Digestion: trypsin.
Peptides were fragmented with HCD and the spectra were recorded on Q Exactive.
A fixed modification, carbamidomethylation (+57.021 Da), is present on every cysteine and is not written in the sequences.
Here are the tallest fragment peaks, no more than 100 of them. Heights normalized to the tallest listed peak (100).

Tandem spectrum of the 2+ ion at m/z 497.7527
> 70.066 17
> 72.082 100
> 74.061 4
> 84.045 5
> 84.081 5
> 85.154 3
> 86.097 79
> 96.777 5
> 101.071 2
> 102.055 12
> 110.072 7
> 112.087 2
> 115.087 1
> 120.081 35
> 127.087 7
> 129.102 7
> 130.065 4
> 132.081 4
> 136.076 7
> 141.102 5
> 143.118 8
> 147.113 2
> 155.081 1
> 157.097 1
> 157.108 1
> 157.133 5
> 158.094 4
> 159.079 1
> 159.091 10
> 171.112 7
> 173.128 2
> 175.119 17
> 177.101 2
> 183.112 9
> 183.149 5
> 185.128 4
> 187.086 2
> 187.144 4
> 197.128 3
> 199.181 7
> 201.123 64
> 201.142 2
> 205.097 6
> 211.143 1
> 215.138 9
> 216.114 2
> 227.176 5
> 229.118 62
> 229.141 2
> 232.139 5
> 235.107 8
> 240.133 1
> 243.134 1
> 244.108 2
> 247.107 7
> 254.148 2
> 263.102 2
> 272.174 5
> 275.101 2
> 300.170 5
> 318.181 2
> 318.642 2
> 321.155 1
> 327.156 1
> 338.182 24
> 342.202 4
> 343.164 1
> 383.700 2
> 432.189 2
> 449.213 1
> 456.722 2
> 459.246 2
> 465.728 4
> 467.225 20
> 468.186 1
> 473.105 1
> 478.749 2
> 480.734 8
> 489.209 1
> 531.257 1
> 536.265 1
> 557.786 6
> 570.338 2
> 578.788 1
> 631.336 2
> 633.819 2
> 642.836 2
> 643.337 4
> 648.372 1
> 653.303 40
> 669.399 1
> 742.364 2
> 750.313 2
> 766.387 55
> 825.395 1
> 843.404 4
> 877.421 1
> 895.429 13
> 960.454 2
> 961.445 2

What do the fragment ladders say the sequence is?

With m/z 497.7527 and charge 2+, the precursor has a neutral mass of 993.491 Da.

The y ladder begins at 19.018 (water plus a proton) and is read from the C-terminus:
y1 175.119: +156.101 = R
y2 338.182: +163.063 = Y
y3 467.225: +129.043 = E
y4 653.303: +186.078 = W
y5 766.387: +113.084 = L/I
y6 895.429: +129.042 = E
Between the last y ion and the whole peptide (MH+): 99.07 = V

Beginning at a proton (1.007), read the b ions from the N-terminus:
b2 229.118: +228.111 = a gap that fits D + L/I, or E + V, or M + P (order open)
b3 342.202: +113.084 = L/I

Answer: the peptide is VELWEYR, with calculated mass 993.492 Da. Note that the steps do not separate L from I.

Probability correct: 0.99
Fragment ions: 72.082 [imm(V)], 84.045 [imm(E-H2O)], 86.097 [imm(L/I)], 102.055 [imm(E)], 112.087 [imm(R-NH3)], 136.076 [imm(Y)], 157.108 [y1-H2O], 158.094 [y1-NH3], 159.091 [imm(W)], 175.119 [y1], 201.123 [a2], 215.138 [int EL-CO], 229.118 [b2], 243.134 [int EL], 272.174 [int LW-CO], 300.170 [int LW], 318.642 [y4-NH3(2+)], 321.155 [y2-NH3], 327.156 [y4(2+)], 338.182 [y2], 342.202 [b3], 383.700 [y5(2+)], 449.213 [y3-H2O], 467.225 [y3], 653.303 [y4], 766.387 [y5], 877.421 [y6-H2O], 895.429 [y6]